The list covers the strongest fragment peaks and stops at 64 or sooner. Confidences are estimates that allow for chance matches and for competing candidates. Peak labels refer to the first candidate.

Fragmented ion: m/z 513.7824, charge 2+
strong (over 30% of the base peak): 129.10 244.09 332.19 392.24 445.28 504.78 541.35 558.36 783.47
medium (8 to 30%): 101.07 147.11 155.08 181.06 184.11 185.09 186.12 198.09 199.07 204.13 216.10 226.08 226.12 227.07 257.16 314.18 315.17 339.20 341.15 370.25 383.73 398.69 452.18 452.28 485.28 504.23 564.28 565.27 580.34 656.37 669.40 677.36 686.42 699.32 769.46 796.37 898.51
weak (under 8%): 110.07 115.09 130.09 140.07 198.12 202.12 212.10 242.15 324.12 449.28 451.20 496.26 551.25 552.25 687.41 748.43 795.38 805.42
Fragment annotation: a1+ (101.07), y1-H2O+ (129.10), y1-NH3+ (130.09), y1+ (147.11), y2-H2O+ (186.12), internal PQ-CO (198.12), y2+ (204.13), a2+ (216.10), b2-H2O+ (226.08), internal PQ (226.12), b2-NH3+ (227.07), internal QL (242.15), b2+ (244.09), y3-H2O+ (314.18), y3-NH3+ (315.17), b3-NH3+ (324.12), y3+ (332.19), internal PQL (339.20), b3+ (341.15), y7-NH3++ (383.73), y7++ (392.24), y4+ (445.28), b4-H2O+ (451.20), b4-NH3+ (452.18), internal PQLI (452.28), p-H2O++ (504.78), y5+ (558.36), b5-H2O+ (564.28), b5-NH3+ (565.27), internal PQLIQ (580.34), y6-NH3+ (669.40), b6-H2O+ (677.36), y6+ (686.42), y7+ (783.47), b7-H2O+ (805.42), y8+ (898.51)
Top hit: QDPQLIQGK [very strong, 99%]
Elemental formula: C44H75N13O15 | Precursor mass error: -0.3 ppm | Intensity explained: 70% | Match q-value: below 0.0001 | Taxon: Akkermansia muciniphila | Precursor neutral mass: 1025.550 Da | Stretches of unproven order: none
Probable co-eluting peptide: AGKIDPVIGR/2 at m/z 513.31, with b3+ (257.16), b4+ (370.25), y5+ (541.35), y6+ (656.37), y7+ (769.46)

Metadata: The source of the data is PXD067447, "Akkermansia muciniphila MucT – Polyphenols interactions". Sample species: Akkermansia muciniphila ATCC BAA-835. Experimental condition: strain: MucT (ATCC BAA-835); material: cells; medium: basal medium; treatment: vehicle control; time: 21 h. Proteolysis was carried out with trypsin. Spectra were acquired by HCD fragmentation; the instrument was Orbitrap Exploris 480.